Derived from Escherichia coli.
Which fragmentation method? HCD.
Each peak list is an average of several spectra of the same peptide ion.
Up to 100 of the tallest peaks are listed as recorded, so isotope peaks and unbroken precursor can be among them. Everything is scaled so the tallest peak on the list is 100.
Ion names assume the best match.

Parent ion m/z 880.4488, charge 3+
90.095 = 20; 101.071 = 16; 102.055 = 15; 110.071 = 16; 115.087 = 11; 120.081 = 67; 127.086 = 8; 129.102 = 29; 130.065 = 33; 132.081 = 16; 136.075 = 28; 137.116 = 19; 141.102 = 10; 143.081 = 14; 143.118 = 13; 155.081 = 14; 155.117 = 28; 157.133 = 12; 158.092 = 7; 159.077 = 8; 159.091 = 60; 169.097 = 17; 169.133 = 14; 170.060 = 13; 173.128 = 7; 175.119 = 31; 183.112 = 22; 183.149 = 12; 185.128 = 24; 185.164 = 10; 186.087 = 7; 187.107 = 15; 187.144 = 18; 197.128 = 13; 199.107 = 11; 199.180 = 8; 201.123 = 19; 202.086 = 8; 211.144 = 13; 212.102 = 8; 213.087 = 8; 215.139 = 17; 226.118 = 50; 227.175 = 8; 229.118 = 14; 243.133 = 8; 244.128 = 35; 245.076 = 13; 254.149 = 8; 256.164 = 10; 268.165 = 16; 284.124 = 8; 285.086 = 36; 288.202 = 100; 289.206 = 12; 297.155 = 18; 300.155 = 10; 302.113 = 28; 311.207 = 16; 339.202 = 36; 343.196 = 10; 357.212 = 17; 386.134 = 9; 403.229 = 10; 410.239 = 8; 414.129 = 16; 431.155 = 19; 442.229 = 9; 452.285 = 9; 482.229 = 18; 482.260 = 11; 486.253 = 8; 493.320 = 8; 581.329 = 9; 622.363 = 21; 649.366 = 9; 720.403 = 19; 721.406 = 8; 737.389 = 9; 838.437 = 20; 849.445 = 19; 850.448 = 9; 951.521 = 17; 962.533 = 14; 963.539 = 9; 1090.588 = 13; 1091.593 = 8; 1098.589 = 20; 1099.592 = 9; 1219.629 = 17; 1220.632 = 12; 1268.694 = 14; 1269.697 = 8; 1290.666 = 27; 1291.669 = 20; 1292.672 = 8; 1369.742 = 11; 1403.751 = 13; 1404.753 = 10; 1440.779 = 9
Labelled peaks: {"493.320": "y4", "622.363": "y5", "737.389": "y6", "838.437": "y7", "951.521": "y8", "1098.589": "y9", "1268.694": "y11", "1369.742": "y12", "1440.779": "y13", "302.113": "b2", "431.155": "b3", "137.116": "y1-H2O", "102.055": "E immonium", "120.081": "F immonium", "159.091": "W immonium", "1099.592": "y9 M+1", "1269.697": "y11 M+1"}
Likeliest peptide: WDEVGVDVVAEATGLFLTDETAR[Label:13C(6)15N(4)]K[Label:13C(6)15N(2)] [90%]
Modified residues: a heavy SILAC label on R23 and a heavy SILAC label on K24 | Elemental formula: C104[13C]12H181N23[15N]6O40 | Calculated mass: 2638.3245 Da | Source protein: Glyceraldehyde-3-phosphate dehydrogenase A (gapA, P0A9B2) | Location: 85-108 | Taxon: Escherichia coli | Order taken from the database: W1-D2, V4-E11, G14-L15, T21-K24